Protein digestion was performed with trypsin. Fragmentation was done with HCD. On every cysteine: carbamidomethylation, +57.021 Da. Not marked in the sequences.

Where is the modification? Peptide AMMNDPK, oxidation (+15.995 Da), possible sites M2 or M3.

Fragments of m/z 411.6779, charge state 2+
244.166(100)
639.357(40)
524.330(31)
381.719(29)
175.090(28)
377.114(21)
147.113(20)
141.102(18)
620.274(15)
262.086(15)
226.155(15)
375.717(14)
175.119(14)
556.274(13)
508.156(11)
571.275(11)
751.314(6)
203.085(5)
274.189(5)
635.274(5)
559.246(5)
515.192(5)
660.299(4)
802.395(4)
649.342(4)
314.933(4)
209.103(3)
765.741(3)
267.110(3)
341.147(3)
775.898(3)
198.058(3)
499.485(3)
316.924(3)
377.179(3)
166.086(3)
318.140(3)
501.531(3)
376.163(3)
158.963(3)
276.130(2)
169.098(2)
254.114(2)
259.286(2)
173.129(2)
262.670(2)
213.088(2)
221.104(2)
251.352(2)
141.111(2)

The modification is assigned to M3: AMM(ox)NDPK. Ion evidence (b2 at 203.085 and y5 at 620.274) fits M3, not M2.

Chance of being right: 0.95
Identified fragments: 147.113 -> y1 | 175.090 -> a2 | 203.085 -> b2 | 226.155 -> y2-H2O | 244.166 -> y2 | 376.163 -> y6^2+ | 377.114 -> int M(ox)ND | 508.156 -> int MM(ox)ND | 515.192 -> b5-CH4SO | 556.274 -> y5-CH4SO | 620.274 -> y5 | 751.314 -> y6